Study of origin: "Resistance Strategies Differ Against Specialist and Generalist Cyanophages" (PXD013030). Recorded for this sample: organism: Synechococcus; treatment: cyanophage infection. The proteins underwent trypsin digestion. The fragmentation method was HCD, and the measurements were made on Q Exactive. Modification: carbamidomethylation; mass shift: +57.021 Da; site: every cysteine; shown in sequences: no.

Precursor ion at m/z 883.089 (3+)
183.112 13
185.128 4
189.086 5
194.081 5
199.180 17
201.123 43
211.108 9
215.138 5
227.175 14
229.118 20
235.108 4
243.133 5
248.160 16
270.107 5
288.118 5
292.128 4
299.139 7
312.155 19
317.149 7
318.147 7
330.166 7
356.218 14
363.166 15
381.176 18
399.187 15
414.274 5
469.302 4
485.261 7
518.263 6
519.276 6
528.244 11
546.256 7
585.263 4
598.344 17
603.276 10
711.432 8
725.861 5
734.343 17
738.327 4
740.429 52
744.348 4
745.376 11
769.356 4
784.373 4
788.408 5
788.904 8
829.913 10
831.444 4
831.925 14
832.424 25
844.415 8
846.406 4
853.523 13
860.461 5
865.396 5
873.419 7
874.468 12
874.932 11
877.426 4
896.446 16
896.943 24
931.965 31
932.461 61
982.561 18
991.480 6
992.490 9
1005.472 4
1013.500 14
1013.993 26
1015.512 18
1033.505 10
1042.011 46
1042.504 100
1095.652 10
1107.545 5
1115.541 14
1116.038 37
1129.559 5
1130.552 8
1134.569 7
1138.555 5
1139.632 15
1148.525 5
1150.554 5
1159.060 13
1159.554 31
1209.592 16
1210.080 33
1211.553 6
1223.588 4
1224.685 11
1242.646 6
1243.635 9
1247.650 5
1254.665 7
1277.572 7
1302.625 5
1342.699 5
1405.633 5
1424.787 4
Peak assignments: internal TS at 189.086; a2 at 201.123; b2-H2O at 211.108; b2 at 229.118; internal SF at 235.108; y2 at 248.160; internal AES-H2O at 270.107; internal AES at 288.118; internal SFG at 292.128; b3-H2O at 312.155; b3 at 330.166; b4-H2O at 399.187; y5 at 519.276; b5-H2O at 546.256; b6-H2O at 603.276; y7 at 745.376; y14^2 at 788.904; y15^2 at 832.424; y16^2 at 896.943; y17^2 at 932.461; b18-H2O^2 at 991.480; y18-NH3^2 at 1005.472; y18^2 at 1013.993; y9 at 1015.512; y19-H2O^2 at 1033.505; y19^2 at 1042.504; y20^2 at 1116.038; y10 at 1130.552; y21-H2O^2 at 1150.554; y21^2 at 1159.554; y22^2 at 1210.080; y11 at 1243.635; y12 at 1342.699
Rank 1: EVTSFGYAESSFVLN(deam)NRPEAAETK (prob. 0.90); EVTSFGYAESSFVLNN(deam)RPEAAETK (prob. 0.05)
The fragments leave the site open.
Mods: deamidation on N15
Molecular formula: C116H175N29O42
Theoretical neutral mass: 2646.2449 Da
Intensity explained: 47%
Backbone bonds with an ion: 16 of 23